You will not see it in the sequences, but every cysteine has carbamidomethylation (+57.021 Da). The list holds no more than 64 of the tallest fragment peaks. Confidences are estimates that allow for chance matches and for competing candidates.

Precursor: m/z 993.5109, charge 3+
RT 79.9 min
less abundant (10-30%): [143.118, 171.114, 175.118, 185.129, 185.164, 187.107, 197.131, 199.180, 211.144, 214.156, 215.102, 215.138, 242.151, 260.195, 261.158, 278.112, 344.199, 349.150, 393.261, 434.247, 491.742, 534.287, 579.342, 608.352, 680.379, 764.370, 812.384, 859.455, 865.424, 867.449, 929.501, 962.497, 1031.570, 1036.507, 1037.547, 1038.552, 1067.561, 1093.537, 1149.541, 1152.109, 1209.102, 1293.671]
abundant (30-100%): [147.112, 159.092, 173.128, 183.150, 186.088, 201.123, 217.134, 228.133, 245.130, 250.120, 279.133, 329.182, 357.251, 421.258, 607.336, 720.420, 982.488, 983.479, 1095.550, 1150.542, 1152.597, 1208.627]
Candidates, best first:
1. AVIHWIM[Oxidation]DIPFVLSANLHGGDLVANYP (confidence 0.90)
Modifications: oxidation on M7 | Formula: C139H208N34O37S | Mass error: -1.7 ppm | Explained intensity: 35% | Bond coverage: 11 of 26 | Source protein: Carboxypeptidase E (CPE, P16870) | Position in protein: 231-257 | Peptide ends: one end was not made by the enzyme | Stretches of unproven order: A1-V2, I3-H4, P10-H18, G19-L22, V23-A24, Y26-P27
Peak assignments: 143.118 (a2), 159.092 (W immonium), 171.114 (b2), 279.133 (y2), 344.199 (internal PFV), 349.150 (internal ANY), 393.261 (a4), 421.258 (b4), 491.742 (b8++), 579.342 (a5), 607.336 (b5), 720.420 (b6), 867.449 (b7), 982.488 (b8), 1031.570 (b9-CH4SO), 1037.547 (b18++), 1067.561 (a9), 1095.550 (b9), 1208.627 (b22++), 1293.671 (b24++)

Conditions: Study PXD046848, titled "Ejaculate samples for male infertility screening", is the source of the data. This sample is of Homo sapiens origin. The protease here was trypsin. Instrument | Q Exactive HF.